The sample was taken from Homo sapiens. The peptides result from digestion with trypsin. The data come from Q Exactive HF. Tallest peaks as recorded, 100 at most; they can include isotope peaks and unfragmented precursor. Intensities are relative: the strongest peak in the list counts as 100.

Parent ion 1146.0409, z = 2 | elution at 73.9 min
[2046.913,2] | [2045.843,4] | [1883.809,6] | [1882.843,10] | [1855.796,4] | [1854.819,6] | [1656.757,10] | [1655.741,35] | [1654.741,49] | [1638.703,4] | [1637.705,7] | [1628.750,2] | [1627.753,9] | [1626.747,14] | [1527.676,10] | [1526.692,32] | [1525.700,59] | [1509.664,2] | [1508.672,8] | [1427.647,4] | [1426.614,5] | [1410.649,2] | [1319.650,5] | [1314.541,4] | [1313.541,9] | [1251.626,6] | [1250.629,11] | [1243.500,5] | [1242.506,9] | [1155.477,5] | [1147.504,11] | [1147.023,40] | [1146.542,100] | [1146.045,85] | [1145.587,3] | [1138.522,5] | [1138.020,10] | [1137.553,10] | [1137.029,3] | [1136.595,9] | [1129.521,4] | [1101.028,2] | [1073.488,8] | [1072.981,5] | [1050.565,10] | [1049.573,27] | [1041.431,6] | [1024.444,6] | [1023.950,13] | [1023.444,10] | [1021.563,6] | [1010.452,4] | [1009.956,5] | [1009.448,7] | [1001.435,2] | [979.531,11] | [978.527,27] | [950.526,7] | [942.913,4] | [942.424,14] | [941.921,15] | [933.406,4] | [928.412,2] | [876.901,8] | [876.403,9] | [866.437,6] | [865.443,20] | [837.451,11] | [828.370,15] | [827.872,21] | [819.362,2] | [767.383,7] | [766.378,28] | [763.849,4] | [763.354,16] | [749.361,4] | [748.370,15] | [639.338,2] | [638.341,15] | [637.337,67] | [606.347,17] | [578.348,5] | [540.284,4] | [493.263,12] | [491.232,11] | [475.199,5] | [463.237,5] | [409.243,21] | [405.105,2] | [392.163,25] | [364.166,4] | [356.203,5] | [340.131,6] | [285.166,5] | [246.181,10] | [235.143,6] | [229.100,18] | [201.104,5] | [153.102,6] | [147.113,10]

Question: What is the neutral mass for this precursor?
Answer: The calculation (m/z − 1.00728) × 2 returns 2290.067 Da.

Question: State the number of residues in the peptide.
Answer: Length: 19 residues.

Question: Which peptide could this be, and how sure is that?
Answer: RQAHLC[Carbamidomethyl]VLASNC[Carbamidomethyl]DEPMYVK 99%

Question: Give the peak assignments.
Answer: 637.337 is y5 | 1525.700 is b13 | 1654.741 is b14 | 1655.741 is b14 isotope | 1526.692 is b13 isotope | 766.378 is b6 | 978.527 is b8 | 1049.573 is b9 | 392.163 is int. PMY | 827.872 is b14²⁺ | 409.243 is y3 | 865.443 is b7 | 229.100 is int. PM | 606.347 is b5 | 763.354 is b13²⁺ | 638.341 is y5 isotope | 828.370 is b14²⁺ isotope | 748.370 is b6-H2O | 941.921 is b16²⁺ | 1626.747 is a14 | 942.424 is b16²⁺ isotope | 1023.950 is b17²⁺ isotope | 493.263 is b4 | 979.531 is b8 isotope | 491.232 is int. PMYV | 837.451 is a7 | 1250.629 is b11 | 1023.444 is b17²⁺ | 246.181 is y2 | 1882.843 is b16 | 147.113 is y1 | 1656.757 is b14 2nd isotope | 876.403 is b15²⁺ | 1627.753 is a14 isotope | 1242.506 is y10 | 1136.595 is b10 | 1313.541 is y11 | 876.901 is b15²⁺ isotope | 1508.672 is b13-NH3 | 1073.488 is b18²⁺ isotope | 767.383 is b6 isotope | 950.526 is a8 | 1637.705 is b14-NH3 | 1041.431 is y8 | 1021.563 is a9 | 1024.444 is b17²⁺ 2nd isotope | 1251.626 is b11 isotope | 1426.614 is y12 | 356.203 is b3 | 201.104 is int. PM-CO | 1243.500 is y10 isotope | 1072.981 is b18²⁺ | 1155.477 is y9 | 578.348 is a5 | 285.166 is b2 | 540.284 is y4 | 1638.703 is b14-NH3 isotope | 1314.541 is y11 isotope | 763.849 is b13²⁺ isotope | 749.361 is b6-NH3 | 933.406 is b16-NH3²⁺ | 1137.029 is prec-H2O²⁺ | 1628.750 is a14 2nd isotope | 1509.664 is b13-NH3 isotope | 405.105 is int. C[Carbamidomethyl]DE | 1410.649 is b12 | 819.362 is b14-NH3²⁺

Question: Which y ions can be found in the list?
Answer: y1, y2, y3, y4, y5, y8, y9, y10, y11 and y12.